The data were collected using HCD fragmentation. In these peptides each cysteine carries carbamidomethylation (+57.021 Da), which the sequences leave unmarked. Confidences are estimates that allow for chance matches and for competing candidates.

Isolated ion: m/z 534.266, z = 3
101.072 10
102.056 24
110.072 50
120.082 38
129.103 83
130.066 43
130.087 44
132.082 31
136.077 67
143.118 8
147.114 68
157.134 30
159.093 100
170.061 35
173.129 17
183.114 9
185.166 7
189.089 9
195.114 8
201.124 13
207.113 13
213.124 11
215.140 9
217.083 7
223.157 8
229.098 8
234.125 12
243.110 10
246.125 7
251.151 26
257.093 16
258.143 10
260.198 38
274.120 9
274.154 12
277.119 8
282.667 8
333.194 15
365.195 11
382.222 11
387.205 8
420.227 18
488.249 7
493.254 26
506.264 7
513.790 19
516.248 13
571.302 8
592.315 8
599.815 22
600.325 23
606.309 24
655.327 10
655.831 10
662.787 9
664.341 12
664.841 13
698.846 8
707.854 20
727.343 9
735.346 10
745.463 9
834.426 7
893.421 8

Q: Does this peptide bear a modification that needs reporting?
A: Yes. Reportable: deamidation on N5.

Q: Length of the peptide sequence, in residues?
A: It contains 14 residues.

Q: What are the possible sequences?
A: WSEGN[Deamidated]GSHTIRDLK
How sure: very high

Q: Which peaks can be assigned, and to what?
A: 159.09 imm W; 129.10 y1-H2O; 147.11 y1; 110.07 imm H; 130.09 y1-NH3; 260.20 y2; 102.06 imm E; 599.82 y11^2; 707.85 y13^2; 513.79 y9^2; 664.84 y12^2 13C; 664.34 y12^2; 655.83 y12-H2O^2 13C; 655.33 y12-H2O^2; 745.46 y6; 274.12 b2; 662.79 b12-NH3^2; 698.85 y13-H2O^2; 571.30 y10^2; 246.13 a2